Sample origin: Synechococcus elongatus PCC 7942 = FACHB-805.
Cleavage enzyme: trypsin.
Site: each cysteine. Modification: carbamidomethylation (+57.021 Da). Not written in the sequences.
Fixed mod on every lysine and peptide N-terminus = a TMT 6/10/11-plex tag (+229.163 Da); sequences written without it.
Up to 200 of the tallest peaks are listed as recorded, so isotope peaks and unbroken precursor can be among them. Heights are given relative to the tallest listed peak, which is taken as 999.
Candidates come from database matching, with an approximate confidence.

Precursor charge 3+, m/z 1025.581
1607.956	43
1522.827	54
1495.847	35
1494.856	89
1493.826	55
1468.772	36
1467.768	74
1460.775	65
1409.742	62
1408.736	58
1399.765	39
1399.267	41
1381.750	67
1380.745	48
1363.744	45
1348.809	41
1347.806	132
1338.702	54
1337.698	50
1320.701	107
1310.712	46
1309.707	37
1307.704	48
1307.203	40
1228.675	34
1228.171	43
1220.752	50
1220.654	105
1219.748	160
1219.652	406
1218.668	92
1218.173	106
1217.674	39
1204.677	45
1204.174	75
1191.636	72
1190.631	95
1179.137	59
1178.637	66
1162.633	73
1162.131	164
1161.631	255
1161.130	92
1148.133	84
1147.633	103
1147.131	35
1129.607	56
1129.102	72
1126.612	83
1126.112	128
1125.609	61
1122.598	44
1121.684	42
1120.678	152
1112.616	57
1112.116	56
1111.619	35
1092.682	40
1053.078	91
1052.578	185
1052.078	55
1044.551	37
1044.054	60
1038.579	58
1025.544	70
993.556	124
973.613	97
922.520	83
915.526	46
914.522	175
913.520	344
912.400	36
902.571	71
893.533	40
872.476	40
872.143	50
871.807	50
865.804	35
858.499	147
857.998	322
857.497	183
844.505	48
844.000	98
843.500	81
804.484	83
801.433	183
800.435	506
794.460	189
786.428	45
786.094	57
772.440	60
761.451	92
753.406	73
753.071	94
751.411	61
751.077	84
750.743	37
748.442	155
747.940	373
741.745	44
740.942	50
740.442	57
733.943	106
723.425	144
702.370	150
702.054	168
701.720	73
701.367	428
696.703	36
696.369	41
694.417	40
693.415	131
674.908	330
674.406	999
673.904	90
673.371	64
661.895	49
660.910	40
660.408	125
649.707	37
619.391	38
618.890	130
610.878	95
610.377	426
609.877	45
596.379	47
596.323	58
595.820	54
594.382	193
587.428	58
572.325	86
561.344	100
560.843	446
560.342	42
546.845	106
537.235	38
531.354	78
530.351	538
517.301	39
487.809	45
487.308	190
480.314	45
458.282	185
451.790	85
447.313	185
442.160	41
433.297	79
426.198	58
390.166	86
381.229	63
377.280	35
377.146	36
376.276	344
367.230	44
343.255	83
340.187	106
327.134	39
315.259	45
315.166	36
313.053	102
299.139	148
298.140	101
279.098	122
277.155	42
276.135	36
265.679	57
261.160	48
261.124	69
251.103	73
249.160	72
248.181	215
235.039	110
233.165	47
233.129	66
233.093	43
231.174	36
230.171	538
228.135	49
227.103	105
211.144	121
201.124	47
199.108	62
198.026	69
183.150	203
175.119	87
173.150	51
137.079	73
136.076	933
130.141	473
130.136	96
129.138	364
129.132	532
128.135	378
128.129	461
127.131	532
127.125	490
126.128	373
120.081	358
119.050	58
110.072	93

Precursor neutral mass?
3073.721 Da; that is (m/z − 1.00728) times 3.

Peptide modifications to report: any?
The answer is no.

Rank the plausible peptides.
KVSEAFVQFLFTPEAQAEFAK, confident, 99%

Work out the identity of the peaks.
674.406 → b8^2+
230.171 → whole tag
127.131 → reporter
129.132 → reporter
127.125 → reporter
130.141 → reporter
128.129 → reporter
560.843 → b6^2+
610.377 → b7^2+
1219.652 → y9
128.135 → reporter
126.128 → reporter
747.940 → b9^2+
129.138 → reporter
120.081 → imm F
376.276 → y1
674.908 → b8^2+ isotope
594.382 → y3
487.308 → b5^2+
794.460 → y5
447.313 → y2
1219.748 → b7
748.442 → b9^2+ isotope
1120.678 → b6
723.425 → y4
1347.806 → b8
993.556 → y7
1320.701 → y10
1220.654 → y9 isotope
298.140 → internal-PEA
561.344 → b6^2+ isotope
973.613 → b5
130.136 → reporter
610.878 → b7^2+ isotope
451.790 → b4^2+
922.520 → y6
804.484 → b10^2+
1467.768 → y11
902.571 → b4
587.428 → b1
426.198 → internal-PEAQ
1220.752 → b7 isotope
487.809 → b5^2+ isotope
1122.598 → y8
1607.956 → b10
1121.684 → b6 isotope
1348.809 → b8 isotope
1092.682 → a6
1468.772 → y11 isotope
231.174 → whole tag isotope
377.280 → y1 isotope

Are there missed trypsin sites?
Yes, 1; the enzyme did not cut after K1.

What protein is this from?
Sulfate-binding protein (sbpA, P27366), residues 272 to 292 (not unique: other genes encoding it, 1).

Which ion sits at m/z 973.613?
m/z 973.613 represents b5, namely the first 5 residues (KVSEA), charge 1+.

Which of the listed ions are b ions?
b1, b4, b5, b6, b7, b8, b9 and b10.